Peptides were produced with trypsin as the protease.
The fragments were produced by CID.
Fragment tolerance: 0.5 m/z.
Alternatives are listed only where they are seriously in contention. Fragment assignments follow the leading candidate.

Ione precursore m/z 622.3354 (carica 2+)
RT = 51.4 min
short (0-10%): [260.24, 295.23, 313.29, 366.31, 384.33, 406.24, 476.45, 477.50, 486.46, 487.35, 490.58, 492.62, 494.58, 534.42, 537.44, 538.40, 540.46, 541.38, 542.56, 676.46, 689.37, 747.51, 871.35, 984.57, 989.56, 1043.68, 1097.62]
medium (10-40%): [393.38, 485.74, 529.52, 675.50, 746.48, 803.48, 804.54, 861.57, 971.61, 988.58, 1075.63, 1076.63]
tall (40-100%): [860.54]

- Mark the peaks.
  260.24 = y2 | 487.35 = y4 | 675.50 = y6 | 746.48 = y7 | 803.48 = y8 | 860.54 = y9 | 988.58 = y10 | 1075.63 = y11 | 538.40 = y11++ | 384.33 = b4 | 871.35 = b10 | 984.57 = b11 | 1097.62 = b12 | 393.38 = y8-H2O++ | 971.61 = y10-NH3 | 485.74 = y10-H2O++ | 529.52 = y11-H2O++ | 366.31 = b4-H2O | 676.46 = y6 isotope | 747.51 = y7 isotope | 804.54 = y8 isotope | 861.57 = y9 isotope | 989.56 = y10 isotope | 1076.63 = y11 isotope

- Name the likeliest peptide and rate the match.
  #1 APSQGGATSNILK (firm, 99%)

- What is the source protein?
  Putative 2-component transcriptional regulator (Bd2575, Q6MK38, Bdellovibrio bacteriovorus), residues 94 to 106.

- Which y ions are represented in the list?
  y2, y4, y6, y7, y8, y9, y10 and y11.